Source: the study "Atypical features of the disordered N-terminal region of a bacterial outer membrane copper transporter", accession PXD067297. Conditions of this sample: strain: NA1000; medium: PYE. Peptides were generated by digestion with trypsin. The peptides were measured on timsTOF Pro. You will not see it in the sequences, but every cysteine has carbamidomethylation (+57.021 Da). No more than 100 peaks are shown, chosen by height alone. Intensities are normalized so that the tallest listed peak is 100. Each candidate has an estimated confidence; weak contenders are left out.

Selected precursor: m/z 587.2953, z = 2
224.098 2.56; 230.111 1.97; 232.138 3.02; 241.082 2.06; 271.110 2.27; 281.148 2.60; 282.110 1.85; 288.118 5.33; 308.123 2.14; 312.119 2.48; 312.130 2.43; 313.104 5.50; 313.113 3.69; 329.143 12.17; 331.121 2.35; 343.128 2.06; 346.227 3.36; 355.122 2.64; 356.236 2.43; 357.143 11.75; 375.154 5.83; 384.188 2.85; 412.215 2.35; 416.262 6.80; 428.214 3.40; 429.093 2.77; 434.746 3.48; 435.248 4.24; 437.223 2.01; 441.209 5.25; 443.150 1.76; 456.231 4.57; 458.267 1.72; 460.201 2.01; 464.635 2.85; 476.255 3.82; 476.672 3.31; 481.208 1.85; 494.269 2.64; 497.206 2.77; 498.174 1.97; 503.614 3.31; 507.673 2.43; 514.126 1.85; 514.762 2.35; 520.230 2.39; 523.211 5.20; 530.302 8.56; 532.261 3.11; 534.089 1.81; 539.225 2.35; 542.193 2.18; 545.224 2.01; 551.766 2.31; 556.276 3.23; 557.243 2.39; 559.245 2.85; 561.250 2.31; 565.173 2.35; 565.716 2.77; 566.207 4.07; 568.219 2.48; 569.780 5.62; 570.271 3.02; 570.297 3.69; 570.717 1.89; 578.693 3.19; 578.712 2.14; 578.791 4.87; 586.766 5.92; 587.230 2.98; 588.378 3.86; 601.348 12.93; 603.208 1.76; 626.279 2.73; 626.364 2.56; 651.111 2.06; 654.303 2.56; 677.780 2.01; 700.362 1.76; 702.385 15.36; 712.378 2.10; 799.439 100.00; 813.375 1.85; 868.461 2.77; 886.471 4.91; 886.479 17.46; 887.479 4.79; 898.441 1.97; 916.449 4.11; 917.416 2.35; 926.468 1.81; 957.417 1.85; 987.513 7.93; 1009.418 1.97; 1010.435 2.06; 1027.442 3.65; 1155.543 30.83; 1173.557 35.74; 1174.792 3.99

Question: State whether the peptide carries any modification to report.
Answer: No, none to report.

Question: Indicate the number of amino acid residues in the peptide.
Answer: The peptide is 12 residues long.

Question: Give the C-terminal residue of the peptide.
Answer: The residue is arginine (R).

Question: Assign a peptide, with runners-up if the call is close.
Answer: GETSPTANALGR 99%

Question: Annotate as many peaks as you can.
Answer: 232.138 [y2+] | 288.118 [b3+] | 357.143 [b4-H2O+] | 375.154 [b4+] | 384.188 [int(PTAN)] | 416.262 [y4+] | 494.269 [y10++] | 530.302 [y5+] | 578.791 [parent-NH3++] | 601.348 [y6+] | 626.279 [b7-H2O+] | 702.385 [y7+] | 799.439 [y8+] | 868.461 [y9-H2O+] | 886.471 [y9+] | 887.479 [y9+ M+1] | 987.513 [y10+]